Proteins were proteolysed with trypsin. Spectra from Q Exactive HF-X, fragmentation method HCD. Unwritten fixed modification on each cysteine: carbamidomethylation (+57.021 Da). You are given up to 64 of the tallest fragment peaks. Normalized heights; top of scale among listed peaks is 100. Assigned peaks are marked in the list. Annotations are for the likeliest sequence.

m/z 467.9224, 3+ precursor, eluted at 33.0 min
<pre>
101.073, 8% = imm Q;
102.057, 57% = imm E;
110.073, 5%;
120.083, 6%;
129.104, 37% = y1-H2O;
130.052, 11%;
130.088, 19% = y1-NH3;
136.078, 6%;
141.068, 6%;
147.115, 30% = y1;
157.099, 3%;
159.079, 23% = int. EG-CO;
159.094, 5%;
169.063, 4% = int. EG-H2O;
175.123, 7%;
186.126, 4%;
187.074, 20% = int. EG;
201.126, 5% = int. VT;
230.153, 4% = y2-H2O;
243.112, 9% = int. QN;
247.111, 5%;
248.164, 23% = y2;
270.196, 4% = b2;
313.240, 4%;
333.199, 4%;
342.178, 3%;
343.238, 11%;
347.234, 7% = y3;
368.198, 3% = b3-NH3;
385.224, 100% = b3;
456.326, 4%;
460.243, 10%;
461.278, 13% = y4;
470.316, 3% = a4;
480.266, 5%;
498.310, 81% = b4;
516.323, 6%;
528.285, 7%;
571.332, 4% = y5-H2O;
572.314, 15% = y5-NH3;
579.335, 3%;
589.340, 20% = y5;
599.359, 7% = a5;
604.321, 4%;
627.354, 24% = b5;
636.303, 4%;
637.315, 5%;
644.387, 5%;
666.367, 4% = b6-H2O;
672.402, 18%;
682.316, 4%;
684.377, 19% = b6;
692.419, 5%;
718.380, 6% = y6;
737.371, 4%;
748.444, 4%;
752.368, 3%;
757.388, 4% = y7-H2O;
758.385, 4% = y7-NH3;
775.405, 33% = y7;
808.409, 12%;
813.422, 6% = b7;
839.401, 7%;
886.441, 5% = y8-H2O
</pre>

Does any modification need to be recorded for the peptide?
None.

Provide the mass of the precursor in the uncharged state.
Applying (m/z − 1.00728) × 3 yields 1400.745 Da.

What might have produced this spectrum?
1. RIDIEGEQNVTK (0.99)
Likely co-fragmented peptide: KAQEFWK/2 at m/z 468.76, with 333.20 (y2), 480.27 (y3), 604.32 (b5), 737.37 (y5), 808.41 (y6)